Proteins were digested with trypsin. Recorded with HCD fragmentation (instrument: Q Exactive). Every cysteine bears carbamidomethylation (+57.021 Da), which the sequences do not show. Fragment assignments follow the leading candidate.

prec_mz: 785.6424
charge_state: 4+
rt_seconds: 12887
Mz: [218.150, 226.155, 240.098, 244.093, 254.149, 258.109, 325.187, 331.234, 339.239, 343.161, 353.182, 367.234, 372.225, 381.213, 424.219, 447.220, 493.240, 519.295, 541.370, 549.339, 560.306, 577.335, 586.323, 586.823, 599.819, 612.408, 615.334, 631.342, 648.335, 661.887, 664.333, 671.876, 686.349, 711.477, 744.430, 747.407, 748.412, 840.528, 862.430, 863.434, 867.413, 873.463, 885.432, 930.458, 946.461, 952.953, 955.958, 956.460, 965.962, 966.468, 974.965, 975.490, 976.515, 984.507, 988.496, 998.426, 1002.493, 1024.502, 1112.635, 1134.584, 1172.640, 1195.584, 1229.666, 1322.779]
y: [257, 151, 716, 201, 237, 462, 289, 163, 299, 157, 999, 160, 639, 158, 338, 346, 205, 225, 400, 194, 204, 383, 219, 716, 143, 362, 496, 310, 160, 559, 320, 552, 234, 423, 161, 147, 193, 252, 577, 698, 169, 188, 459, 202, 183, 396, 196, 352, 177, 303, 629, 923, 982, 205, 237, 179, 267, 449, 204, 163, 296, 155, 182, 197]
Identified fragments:
mz,ion
1024.502,y21^2
664.333,y6
966.468,y20-NH3^2
218.150,y2
930.458,y19-H2O^2
965.962,y20-H2O^2
331.234,y3
Suggested sequence: ASSTPVKDSSEVAQVGTISANGASDIGEM(ox)IAK at M+3 (weak, 40%); ASSTP(ox)VKDSSEVAQVGTISANGASDIGEMIAK at M+3 (very weak, 5%)
The site of the modification is ambiguous.
Measured neutral mass: 3138.540 Da (M+3 peak)